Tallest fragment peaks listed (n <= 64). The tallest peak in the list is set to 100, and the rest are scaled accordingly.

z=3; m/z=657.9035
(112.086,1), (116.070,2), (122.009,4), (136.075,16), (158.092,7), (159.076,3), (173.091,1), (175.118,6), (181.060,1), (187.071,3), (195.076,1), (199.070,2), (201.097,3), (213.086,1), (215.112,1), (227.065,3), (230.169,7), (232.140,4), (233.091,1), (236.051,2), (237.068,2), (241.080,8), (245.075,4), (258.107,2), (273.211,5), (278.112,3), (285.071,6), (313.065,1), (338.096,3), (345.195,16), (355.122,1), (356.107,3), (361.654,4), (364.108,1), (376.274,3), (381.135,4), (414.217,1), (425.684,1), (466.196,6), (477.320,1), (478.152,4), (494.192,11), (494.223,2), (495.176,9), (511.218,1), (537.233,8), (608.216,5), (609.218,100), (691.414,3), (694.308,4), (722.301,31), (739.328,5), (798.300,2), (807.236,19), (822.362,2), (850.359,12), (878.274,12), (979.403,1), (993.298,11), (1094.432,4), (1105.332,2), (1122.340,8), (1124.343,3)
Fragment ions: R-NH3 immonium at 112.086 | Y immonium at 136.075 | y1-NH3 at 158.092 | internal DA-CO at 159.076 | y1 at 175.118 | internal DA at 187.071 | y2-NH3 at 215.112 | internal ED-H2O at 227.065 | cleaved tag at 230.169 | y2 at 232.140 | internal ED at 245.075 | internal QE at 258.107 | internal YN at 278.112 | internal C(mmts)Y-CO at 285.071 | internal C(mmts)Y at 313.065 | b1 at 345.195 | y3-NH3 at 364.108 | y3 at 381.135 | a2 at 466.196 | y4-NH3 at 478.152 | b2 at 494.192 | y4 at 495.176 | b3 at 609.218 | a4 at 694.308 | b4 at 722.301 | y6 at 807.236 | a5 at 822.362 | b5 at 850.359 | y7 at 878.274 | b6 at 979.403 | y8 at 993.298 | b7 at 1094.432 | y9 at 1122.340
Match: (tmt)-DC(mmts)DLQEDAC(mmts)YNC(mmts)GR
ID confidence: secure, 99%
Next best: none
Modifications: a TMT 6/10/11-plex tag on the N-terminus, methylthio (MMTS) blocking on C2, methylthio (MMTS) blocking on C9 and methylthio (MMTS) blocking on C12
Chemical formula: C72[13C]4H119N20[15N]O28S6
Precursor error: -3.8 ppm
Intensity explained: 80%
Stretches of unproven order: C9-Y10

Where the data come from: The study's record names Mus musculus and Rattus norvegicus. Proteolytic enzyme: trypsin. Data were collected on Q Exactive HF.